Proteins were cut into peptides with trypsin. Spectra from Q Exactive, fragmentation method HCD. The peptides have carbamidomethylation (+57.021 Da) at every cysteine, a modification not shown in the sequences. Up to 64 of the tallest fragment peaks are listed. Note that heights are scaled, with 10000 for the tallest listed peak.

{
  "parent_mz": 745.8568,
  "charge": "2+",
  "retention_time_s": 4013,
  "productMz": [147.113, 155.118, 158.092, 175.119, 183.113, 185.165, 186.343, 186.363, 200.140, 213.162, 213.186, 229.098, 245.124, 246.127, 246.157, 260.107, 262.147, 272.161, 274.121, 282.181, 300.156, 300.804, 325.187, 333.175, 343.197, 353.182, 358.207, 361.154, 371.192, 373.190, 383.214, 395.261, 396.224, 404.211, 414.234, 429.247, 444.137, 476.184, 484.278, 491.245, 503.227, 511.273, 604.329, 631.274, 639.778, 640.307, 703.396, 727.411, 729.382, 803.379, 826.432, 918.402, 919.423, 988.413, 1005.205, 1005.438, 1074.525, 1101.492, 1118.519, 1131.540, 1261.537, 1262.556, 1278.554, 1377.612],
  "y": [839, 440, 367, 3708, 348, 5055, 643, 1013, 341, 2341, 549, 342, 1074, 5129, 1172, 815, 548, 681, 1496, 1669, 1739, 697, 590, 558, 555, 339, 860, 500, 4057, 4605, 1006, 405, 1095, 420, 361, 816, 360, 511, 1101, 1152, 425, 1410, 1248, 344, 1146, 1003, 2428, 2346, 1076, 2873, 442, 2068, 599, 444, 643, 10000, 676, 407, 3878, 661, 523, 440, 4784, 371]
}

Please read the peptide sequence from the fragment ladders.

The uncharged mass of the precursor at m/z 745.8568 (2+) is 1489.699 Da.

Reading from the C-terminal end, the y series starts at water plus a proton (19.018):
y1 175.119: +156.101 = R
y2 246.157: +71.038 = A
y3 383.214: +137.057 = H
y4 511.273: +128.059 = Q
y5 640.307: +129.034 = E
y6 803.379: +163.072 = Y
y7 918.402: +115.023 = D
y8 1005.438: +87.036 = S
y9 1118.519: +113.081 = L/I
y10 1278.554: +160.035 = C(+57.02)
y11 1377.612: +99.058 = V
From the final y ion to the full peptide (MH+): 113.09 = L/I

b ions in order from the N-terminus, measured from a proton (1.007):
b2 213.162: +212.155 = tentatively L/I + V, order unknown
b3 373.190: +160.028 = C(+57.02)

Match = LVCISDYEQHAR, mass (calc.) = 1489.698 Da. The ladders do not distinguish L from I.

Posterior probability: 99%
Peak assignments:
* 1005.438 = y8
* 246.127 = int CI-CO
* 185.165 = a2
* 1278.554 = y10
* 373.190 = b3
* 1118.519 = y9
* 175.119 = y1
* 803.379 = y6
* 213.162 = b2
* 918.402 = y7
* 274.121 = int CI
* 511.273 = y4
* 246.157 = y2
* 639.778 = y10^2
* 383.214 = y3
* 640.307 = y5
* 260.107 = int VC
* 1261.537 = y10-NH3
* 361.154 = int CIS
* 988.413 = y8-NH3
* 503.227 = y8^2
* 1101.492 = y9-NH3
* 1377.612 = y11
* 158.092 = y1-NH3
* 631.274 = y10-NH3^2